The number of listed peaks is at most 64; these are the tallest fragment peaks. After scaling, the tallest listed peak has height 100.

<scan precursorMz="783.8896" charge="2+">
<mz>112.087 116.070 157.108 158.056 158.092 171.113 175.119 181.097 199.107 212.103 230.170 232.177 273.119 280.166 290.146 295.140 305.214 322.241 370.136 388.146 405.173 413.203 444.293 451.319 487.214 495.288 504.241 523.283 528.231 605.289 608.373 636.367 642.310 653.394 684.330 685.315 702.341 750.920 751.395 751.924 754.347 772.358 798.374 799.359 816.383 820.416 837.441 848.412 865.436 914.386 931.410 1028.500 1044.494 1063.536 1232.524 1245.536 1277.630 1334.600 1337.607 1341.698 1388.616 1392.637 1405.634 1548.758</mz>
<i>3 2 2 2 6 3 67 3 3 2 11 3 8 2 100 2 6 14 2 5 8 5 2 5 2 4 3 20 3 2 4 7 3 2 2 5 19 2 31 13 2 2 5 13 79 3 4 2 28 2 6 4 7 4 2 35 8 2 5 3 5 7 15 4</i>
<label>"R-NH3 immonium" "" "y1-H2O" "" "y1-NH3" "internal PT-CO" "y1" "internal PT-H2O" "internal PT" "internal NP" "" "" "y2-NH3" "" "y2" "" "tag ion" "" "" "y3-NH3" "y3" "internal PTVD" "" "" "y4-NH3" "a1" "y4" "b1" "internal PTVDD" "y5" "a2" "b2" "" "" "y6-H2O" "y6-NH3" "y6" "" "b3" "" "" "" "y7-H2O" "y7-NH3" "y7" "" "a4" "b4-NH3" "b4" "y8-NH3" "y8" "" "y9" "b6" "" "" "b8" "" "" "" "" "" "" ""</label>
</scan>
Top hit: (tmtpro)-W(diox)IDNPTVDDR
How sure: 90%
PTMs: a TMTpro tag on the N-terminus and dioxidation on W1 | Chemical formula: C61[13C]7H104N16[15N]2O24 | Intensity explained: 76% | Cleavages seen: 9 of 9 | Source protein: Vinculin (Vcl, Q64727) | Residues: 503-512 | Observed mass: 1565.765 Da

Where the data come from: Organism(s): Mus musculus. Conditions of this sample: strain: C57BL/6J; genotype: wild type; mixed in run: ages 6, 15, 24 and 30 months. Digest: trypsin. The instrument was Orbitrap Fusion Lumos.